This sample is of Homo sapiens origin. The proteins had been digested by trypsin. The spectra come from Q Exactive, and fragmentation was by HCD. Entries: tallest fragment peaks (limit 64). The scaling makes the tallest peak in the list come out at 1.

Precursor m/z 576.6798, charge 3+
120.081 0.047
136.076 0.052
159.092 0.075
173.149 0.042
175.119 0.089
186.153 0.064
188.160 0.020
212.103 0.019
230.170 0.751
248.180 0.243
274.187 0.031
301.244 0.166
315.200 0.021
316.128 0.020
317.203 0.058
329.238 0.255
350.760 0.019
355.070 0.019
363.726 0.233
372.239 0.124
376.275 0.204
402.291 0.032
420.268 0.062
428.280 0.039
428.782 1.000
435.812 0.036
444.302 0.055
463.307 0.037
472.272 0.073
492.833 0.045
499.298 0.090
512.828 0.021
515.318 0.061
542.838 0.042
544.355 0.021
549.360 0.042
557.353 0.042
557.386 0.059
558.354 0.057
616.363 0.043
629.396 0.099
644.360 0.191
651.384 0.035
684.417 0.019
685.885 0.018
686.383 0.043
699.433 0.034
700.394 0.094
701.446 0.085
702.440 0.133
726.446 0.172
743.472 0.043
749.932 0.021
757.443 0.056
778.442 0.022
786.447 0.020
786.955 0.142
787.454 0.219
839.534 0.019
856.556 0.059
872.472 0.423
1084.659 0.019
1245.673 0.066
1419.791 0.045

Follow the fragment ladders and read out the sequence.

The precursor is at m/z 576.6798, its charge is 3+, and its neutral mass is 1727.018 Da.

y series | from C-terminus | start H2O + H+ (19.018):
y1 376.275: +357.257 = K(+229.16)
y? 743.472: +367.197 = an open gap
y? 856.556: +113.084 = L/I
y? 1084.659: +228.103 = a gap (could be D + L/I, or E + V, or M + P, or N + N, in either order)
Interval from the last y ion to the full peptide (MH+): 643.37 = an open gap

b ions: N-terminus first, starting mass one proton (1.007):
b1 329.238: +328.231 = V with the terminal +229.16
b2 515.318: +186.080 = W
b3 644.360: +129.042 = E
b4 757.443: +113.083 = L/I
b5 872.472: +115.029 = D

Result: [TMT6plex]-VWELDL<367.197>K[TMT6plex], incomplete where a mass is shown. L stands for leucine or isoleucine, which have the same mass.

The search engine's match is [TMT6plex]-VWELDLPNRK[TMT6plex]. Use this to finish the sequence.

- PNR: calculated 367.197, observed 367.197
The peptide's calculated mass is 1727.014 Da.

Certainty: confident
Fragment assignments:
- y1, 376.275
- y4, 743.472
- y4²⁺, 372.239
- y5, 856.556
- y5²⁺, 428.782
- y7, 1084.659
- y7²⁺, 542.838
- y9²⁺, 700.394
- b1, 329.238
- b2, 515.318
- b3, 644.360
- b4, 757.443
- b5, 872.472
- y3-NH3, 629.396
- y3-NH3²⁺, 315.200
- y4-NH3, 726.446
- y4-NH3²⁺, 363.726
- y5-NH3, 839.534
- y5-NH3²⁺, 420.268
- a1, 301.244
- a3, 616.363
- int. PN, 212.103
- int. WE, 316.128
- immonium W, 159.092
- whole tag, 230.170